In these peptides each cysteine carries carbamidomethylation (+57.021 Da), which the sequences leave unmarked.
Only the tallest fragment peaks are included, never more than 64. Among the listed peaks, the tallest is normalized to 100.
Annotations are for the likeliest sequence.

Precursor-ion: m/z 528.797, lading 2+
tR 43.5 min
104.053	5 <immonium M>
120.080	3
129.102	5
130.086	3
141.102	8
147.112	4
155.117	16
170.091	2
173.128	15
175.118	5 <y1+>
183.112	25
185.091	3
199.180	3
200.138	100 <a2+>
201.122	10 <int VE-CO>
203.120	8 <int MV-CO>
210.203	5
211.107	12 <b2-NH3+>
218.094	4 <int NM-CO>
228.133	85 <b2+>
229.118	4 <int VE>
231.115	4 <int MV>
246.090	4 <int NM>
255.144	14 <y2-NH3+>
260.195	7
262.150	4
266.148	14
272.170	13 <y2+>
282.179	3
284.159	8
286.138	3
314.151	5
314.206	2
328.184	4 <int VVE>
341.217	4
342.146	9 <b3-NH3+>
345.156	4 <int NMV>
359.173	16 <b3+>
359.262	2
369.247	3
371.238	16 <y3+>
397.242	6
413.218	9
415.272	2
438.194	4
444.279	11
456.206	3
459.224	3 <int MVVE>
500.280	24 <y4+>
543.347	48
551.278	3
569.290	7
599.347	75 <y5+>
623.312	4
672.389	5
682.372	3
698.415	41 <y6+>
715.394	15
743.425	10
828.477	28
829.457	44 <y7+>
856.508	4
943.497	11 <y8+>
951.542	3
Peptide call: LNMVVEVPR
Confidence in the match: almost certain
Other possibilities: none
Explained intensity: 62% | Bond coverage: 8 of 8 | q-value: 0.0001 | Observed mass: 1055.579 Da | Order not fixed by the main ion series: none

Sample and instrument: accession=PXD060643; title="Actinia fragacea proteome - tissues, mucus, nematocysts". Derived from Actinia fragacea. Experimental condition: extract: SDT buffer protein extract, trypsin digest. The digest was prepared with trypsin. The mass spectrometer used was Q Exactive HF, with HCD as the fragmentation method.